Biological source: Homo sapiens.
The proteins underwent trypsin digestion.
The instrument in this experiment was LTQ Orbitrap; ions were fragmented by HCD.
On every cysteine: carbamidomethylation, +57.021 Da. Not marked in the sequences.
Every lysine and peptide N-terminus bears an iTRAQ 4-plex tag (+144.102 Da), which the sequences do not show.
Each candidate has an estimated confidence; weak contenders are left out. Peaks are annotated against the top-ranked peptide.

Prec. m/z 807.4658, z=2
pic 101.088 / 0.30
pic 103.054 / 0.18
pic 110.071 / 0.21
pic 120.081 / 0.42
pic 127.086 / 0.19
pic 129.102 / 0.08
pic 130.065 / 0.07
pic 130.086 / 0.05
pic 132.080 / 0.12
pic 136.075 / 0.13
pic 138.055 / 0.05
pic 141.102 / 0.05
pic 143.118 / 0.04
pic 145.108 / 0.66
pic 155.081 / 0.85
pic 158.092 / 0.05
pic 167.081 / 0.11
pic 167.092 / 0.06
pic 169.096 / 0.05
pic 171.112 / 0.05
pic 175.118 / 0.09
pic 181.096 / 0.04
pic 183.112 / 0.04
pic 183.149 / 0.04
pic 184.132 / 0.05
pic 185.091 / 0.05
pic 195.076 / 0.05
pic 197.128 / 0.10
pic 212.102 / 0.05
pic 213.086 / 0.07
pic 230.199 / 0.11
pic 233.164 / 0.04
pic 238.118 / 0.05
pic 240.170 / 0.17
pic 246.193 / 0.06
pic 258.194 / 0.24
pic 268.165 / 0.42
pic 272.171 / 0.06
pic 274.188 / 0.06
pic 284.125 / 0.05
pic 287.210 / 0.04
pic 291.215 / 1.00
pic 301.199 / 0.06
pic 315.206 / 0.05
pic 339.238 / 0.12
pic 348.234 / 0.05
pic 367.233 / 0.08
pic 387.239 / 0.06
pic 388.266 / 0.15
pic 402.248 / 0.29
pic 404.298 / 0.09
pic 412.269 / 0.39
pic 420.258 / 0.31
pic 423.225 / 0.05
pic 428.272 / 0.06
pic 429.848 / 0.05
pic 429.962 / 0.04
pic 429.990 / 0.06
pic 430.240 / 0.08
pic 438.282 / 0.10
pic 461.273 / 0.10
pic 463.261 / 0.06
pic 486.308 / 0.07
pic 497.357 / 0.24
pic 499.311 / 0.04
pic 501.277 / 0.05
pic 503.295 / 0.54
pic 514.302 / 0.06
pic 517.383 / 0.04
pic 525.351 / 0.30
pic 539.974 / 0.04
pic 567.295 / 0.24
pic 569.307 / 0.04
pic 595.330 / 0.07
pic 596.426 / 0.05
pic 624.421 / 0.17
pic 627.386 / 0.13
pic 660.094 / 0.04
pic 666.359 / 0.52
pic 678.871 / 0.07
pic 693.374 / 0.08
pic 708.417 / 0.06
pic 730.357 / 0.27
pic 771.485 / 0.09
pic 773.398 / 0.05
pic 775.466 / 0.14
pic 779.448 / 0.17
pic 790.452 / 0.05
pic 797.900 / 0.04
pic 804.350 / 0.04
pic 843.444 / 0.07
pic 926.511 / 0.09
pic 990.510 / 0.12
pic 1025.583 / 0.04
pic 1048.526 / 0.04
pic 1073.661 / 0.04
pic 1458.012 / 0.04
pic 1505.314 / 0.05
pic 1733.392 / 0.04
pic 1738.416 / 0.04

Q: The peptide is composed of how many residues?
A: It has 11 residues.

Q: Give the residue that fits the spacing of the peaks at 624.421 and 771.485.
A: They sit 147.064 apart, and that matches phenylalanine (F) (residue mass 147.068).

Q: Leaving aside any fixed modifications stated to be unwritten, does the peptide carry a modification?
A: Yes, the peptide bears oxidation on M9.

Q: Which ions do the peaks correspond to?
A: 291.215 y1; 145.108 whole tag; 503.295 y3-64; 666.359 y4-64; 120.081 imm F; 268.165 internal PGL; 412.269 b3; 420.258 y2; 525.351 b4; 402.248 y2-18; 730.357 y4; 567.295 y3; 258.194 b1; 497.357 a4; 624.421 b5; 779.448 y5-64; 775.466 precursor-64(2+); 627.386 internal PGLVFL; 136.075 imm Y; 990.510 y6; 230.199 a1; 771.485 b6; 926.511 y6-64; 367.233 internal PGLV; 678.871 y10(2+); 843.444 y5; 514.302 internal PGLVF; 274.188 y1-17; 596.426 a5; 1025.583 y7-64

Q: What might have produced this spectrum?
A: LPGLVFLYM(+15.99)EK [99%]

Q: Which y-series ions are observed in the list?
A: y1, y2, y3, y4, y5, y6 and y10.

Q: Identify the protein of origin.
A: Prolargin (PRELP, P51888), residues 149 to 159.

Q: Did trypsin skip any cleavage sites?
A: The peptide contains none.